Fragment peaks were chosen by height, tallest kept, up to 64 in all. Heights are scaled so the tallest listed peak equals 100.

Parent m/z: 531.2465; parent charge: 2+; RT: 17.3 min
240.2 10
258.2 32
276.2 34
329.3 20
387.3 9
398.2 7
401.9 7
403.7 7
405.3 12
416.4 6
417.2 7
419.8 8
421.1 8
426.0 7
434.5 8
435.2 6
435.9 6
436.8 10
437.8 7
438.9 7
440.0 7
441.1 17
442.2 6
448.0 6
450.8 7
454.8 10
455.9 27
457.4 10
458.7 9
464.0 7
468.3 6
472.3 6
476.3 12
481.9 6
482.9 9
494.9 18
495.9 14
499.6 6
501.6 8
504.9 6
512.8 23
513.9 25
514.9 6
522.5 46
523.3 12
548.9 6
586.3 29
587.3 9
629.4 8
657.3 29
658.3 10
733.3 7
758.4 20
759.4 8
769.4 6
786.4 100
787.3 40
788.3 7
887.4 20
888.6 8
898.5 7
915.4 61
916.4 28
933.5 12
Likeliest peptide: RGDQEAEEK - 0.99
Formula: C41H68N14O19 | Calculated monoisotopic mass: 1060.4785 Da | Precursor error: -0.1 ppm | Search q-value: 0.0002 | Measured neutral mass: 1060.478 Da
Peak identities: [(258.2, "y2-H2O"), (276.2, "y2"), (329.3, "b3"), (387.3, "y3-H2O"), (405.3, "y3"), (476.3, "y4"), (522.5, "precursor-H2O++"), (586.3, "b5"), (629.4, "a6"), (657.3, "b6"), (658.3, "b6 isotope"), (733.3, "y6"), (758.4, "a7"), (769.4, "b7-NH3"), (786.4, "b7"), (787.3, "b7 isotope"), (887.4, "y8-H2O or a8"), (898.5, "b8-NH3"), (915.4, "b8"), (916.4, "b8 isotope")]

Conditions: The protease used was trypsin. Fragment spectra were generated by HCD and measured on Orbitrap Fusion Lumos. Low-resolution MS/MS; allow 0.5 m/z on fragment masses.